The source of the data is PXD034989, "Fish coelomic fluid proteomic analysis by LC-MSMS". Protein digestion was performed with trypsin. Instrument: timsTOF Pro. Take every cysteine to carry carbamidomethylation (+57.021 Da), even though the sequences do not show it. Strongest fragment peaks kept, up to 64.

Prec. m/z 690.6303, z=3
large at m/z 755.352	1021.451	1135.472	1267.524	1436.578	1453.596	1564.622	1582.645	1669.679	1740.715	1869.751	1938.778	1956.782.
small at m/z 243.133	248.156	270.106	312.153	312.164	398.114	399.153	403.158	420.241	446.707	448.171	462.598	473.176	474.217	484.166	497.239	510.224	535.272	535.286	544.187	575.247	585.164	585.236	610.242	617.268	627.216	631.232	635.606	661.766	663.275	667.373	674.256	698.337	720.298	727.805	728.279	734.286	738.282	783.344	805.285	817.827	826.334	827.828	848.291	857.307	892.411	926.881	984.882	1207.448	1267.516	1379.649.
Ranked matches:
* LSEASEWMDEHGYDATTK (0.99)
Molecular formula: C88H128N22O34S; Intensity explained: 72%; Bond coverage: 14 of 17; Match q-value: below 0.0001
Fragment matches: 248.156 = y2 | 420.241 = y4 | 535.272 = y5 | 698.337 = y6 | 755.352 = y7 | 892.411 = y8 | 446.707 = y8++ | 1021.451 = y9 | 1267.524 = y11 | 1453.596 = y12 | 1582.645 = y13 | 1669.679 = y14 | 1740.715 = y15 | 1869.751 = y16 | 1956.782 = y17 | 617.268 = b6 | 1436.578 = y12-NH3 | 1564.622 = y13-H2O | 826.334 = y14-H2O++ | 926.881 = y16-NH3++ | 1938.778 = y17-H2O | 312.153 = b3-H2O | 403.158 = int. SEW | 473.176 = int. HGYD